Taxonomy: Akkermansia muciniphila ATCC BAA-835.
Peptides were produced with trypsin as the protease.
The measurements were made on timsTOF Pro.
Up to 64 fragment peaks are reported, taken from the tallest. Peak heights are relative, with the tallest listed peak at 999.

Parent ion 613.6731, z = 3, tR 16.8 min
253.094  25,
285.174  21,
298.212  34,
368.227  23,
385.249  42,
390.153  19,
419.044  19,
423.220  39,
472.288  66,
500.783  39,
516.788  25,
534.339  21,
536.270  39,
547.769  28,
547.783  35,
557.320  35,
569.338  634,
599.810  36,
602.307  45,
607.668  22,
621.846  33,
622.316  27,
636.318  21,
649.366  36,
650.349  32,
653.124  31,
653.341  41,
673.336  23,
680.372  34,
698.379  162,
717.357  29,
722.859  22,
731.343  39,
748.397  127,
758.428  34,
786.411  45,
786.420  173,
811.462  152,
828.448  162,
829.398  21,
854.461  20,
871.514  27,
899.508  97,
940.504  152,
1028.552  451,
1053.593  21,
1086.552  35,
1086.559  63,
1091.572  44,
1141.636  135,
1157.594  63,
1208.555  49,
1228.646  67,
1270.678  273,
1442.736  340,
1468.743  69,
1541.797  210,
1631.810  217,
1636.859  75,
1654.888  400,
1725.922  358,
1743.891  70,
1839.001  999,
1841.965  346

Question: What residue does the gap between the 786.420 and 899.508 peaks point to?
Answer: It works out to 113.088, which fits leucine or isoleucine (L/I) (residue mass 113.084).

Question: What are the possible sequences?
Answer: {"LALVHDHIEIEPSPIR": "confident, 99%"}

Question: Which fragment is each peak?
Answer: internal-HD at 253.09; y5^2+ at 285.17; b3 at 298.21; y3-17 at 368.23; internal-HDH at 390.15; y4 at 472.29; b5 at 534.34; y5 at 569.34; precursor-18^3+ at 607.67; b6 at 649.37; y11^2+ at 653.34; y6-18 at 680.37; y6 at 698.38; a7 at 758.43; b7 at 786.42; y7 at 811.46; y15-18^2+ at 854.46; a8 at 871.51; b8 at 899.51; y8 at 940.50; b9 at 1028.55; y9 at 1053.59; b10 at 1141.64; b11 at 1270.68; y12 at 1442.74; y13 at 1541.80; y14 at 1654.89; y15 at 1725.92; precursor at 1839.00

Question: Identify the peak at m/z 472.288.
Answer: Identity of m/z 472.288: y4 - the last 4 residues (SPIR), charge 1+.

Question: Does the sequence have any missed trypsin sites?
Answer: It has none.

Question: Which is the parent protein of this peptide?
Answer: DNA-directed RNA polymerase subunit beta (rpoB, B2UQY2), residues 963 to 978.